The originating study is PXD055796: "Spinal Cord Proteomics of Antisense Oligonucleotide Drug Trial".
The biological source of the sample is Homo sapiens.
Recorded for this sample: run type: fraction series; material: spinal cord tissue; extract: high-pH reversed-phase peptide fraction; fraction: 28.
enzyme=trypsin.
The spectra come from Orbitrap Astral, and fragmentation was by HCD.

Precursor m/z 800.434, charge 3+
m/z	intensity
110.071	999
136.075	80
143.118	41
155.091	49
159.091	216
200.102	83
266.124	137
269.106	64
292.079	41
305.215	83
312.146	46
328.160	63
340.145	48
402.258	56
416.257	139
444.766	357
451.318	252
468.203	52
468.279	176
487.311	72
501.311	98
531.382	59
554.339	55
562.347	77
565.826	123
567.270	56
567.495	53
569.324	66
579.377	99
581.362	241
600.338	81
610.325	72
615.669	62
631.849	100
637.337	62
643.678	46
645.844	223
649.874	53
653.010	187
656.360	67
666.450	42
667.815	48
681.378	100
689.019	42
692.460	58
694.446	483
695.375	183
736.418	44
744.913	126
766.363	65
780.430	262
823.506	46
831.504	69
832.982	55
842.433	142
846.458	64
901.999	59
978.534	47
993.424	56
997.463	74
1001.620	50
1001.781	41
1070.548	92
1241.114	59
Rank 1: [TMTpro]-YLLHGLEC[Carbamidomethyl]VVAMHQAQLI
How sure: secure, 99%
Next best: none close
Modifications: a TMTpro tag on the N-terminus and carbamidomethylation on C8; Molecular formula: C102[13C]7H176N26[15N]2O28S2; Share of listed intensity explained: 58%; Cleavages seen: 11 of 17; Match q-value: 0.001; Source protein: Eukaryotic translation initiation factor 5 (EIF5, P55010); Protein positions: 313-330; Protein's organism: Homo sapiens; Specificity: one end was not made by the enzyme; Residues whose order the peaks leave open: M12-I18
Ions assigned:
110.071	999	imm. H
136.075	80	imm. Y
143.118	41	unassigned
155.091	49	unassigned
159.091	216	unassigned
200.102	83	int(QA)
266.124	137	int(HQ)
269.106	64	int(MH)
292.079	41	unassigned
305.215	83	whole tag
312.146	46	unassigned
328.160	63	int(QAQ)
340.145	48	int(AMH)
402.258	56	unassigned
416.257	139	b4^2
444.766	357	b5^2
451.318	252	unassigned
468.203	52	int(AMHQ)
468.279	176	b1
487.311	72	unassigned
501.311	98	b6^2
531.382	59	unassigned
554.339	55	unassigned
562.347	77	unassigned
565.826	123	b7^2
567.270	56	unassigned
567.495	53	unassigned
569.324	66	unassigned
579.377	99	unassigned
581.362	241	b2
600.338	81	unassigned
610.325	72	unassigned
615.669	62	unassigned
631.849	100	unassigned
637.337	62	unassigned
643.678	46	unassigned
645.844	223	b8^2
649.874	53	unassigned
653.010	187	unassigned
656.360	67	unassigned
666.450	42	a3
667.815	48	unassigned
681.378	100	unassigned
689.019	42	unassigned
692.460	58	unassigned
694.446	483	b3
695.375	183	b9^2
736.418	44	unassigned
744.913	126	b10^2
766.363	65	unassigned
780.430	262	b11^2
823.506	46	unassigned
831.504	69	b4
832.982	55	unassigned
842.433	142	unassigned
846.458	64	unassigned
901.999	59	unassigned
978.534	47	unassigned
993.424	56	unassigned
997.463	74	unassigned
1001.620	50	b6
1001.781	41	unassigned
1070.548	92	unassigned
1241.114	59	unassigned